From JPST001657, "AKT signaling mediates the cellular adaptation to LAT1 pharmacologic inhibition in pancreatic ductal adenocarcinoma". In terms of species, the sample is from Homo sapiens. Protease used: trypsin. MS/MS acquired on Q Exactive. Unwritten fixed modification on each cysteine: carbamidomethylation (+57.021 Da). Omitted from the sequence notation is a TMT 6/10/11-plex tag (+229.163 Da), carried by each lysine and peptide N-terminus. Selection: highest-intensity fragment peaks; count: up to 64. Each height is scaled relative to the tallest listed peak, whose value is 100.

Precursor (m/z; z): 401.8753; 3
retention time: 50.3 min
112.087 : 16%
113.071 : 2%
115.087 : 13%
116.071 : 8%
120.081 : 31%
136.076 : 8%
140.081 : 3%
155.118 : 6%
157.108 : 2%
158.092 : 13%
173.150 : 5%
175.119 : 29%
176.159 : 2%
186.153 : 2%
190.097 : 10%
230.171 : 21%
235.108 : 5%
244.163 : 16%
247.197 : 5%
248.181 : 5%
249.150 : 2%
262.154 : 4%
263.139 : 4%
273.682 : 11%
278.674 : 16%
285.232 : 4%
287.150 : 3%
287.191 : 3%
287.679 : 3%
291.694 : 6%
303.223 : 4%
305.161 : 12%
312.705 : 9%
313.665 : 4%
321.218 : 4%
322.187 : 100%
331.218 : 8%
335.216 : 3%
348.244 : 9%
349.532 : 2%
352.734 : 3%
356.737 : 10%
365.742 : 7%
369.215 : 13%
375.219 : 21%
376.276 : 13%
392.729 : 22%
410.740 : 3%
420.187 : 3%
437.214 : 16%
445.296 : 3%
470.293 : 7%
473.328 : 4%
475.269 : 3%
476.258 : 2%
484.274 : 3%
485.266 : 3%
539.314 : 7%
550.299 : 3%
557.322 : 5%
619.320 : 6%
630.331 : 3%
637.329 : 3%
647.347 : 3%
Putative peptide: TRS(ph)LDFR - near certain
PTMs: phosphorylation on S3 | Bond coverage: 6 of 6 | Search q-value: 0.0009 | Protein's organism: Homo sapiens
What each peak is:
immonium R-NH3 112.09
immonium F 120.08
y1-H2O 157.11
y1-NH3 158.09
y1 175.12
tag ion 230.17
b2++ 244.16
b3-H3PO4++ 278.67
a1 303.22
y2-NH3 305.16
y2 322.19
b1 331.22
b4-H3PO4++ 335.22
precursor-H3PO4+++ 369.22
b5-H3PO4++ 392.73
y3-NH3 420.19
y3 437.21
b2-NH3 470.29
y4 550.30
y5-H3PO4 619.32